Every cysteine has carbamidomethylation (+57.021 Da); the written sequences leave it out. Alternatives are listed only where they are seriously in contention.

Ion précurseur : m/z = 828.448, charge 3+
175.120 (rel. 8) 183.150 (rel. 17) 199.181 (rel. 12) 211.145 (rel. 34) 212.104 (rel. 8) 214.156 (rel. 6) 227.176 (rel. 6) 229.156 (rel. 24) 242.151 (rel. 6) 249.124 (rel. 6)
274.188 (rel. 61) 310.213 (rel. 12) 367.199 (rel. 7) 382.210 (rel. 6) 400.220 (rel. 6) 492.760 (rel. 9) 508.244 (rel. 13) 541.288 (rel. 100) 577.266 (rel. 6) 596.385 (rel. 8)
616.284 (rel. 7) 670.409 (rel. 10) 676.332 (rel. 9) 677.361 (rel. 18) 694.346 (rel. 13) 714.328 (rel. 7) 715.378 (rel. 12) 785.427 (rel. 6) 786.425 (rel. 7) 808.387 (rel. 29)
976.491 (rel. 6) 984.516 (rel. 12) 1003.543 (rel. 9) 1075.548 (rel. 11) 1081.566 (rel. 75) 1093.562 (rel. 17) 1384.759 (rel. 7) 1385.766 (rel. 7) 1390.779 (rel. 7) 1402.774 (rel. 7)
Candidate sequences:
1. QLGTPPPTDSVPLVPPTAPSAADVR	good
Calculated monoisotopic mass: 2482.3068 Da
Bonds covered: 9 of 24
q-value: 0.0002
Stretches of unproven order: Q1-L2, G3-T4, P5-V11, P12-V14, P16-T17, P19-D23
Ions assigned:
- 175.120: y1
- 183.150: internal-PL-CO
- 211.145: internal-PL
- 214.156: a2
- 242.151: b2
- 274.188: y2
- 310.213: internal-VPL
- 367.199: internal-PPTA
- 382.210: b4-H2O
- 400.220: b4
- 492.760: y10 2+
- 508.244: internal-PPPTD
- 541.288: y11 2+
- 715.378: y7
- 786.425: y8
- 976.491: b10-H2O
- 984.516: y10
- 1075.548: b11-H2O
- 1081.566: y11
- 1093.562: b11
- 1384.759: b14-H2O
- 1385.766: b14-H2O 13C
- 1390.779: y14
- 1402.774: b14

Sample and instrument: The sample analysed here came from Nematostella vectensis. Sample details: material: whole polyps (3 females pooled); strain: North Carolina population; treatment: control (20 °C, normal conditions). Digest: trypsin. Run on Q Exactive, fragmented with HCD.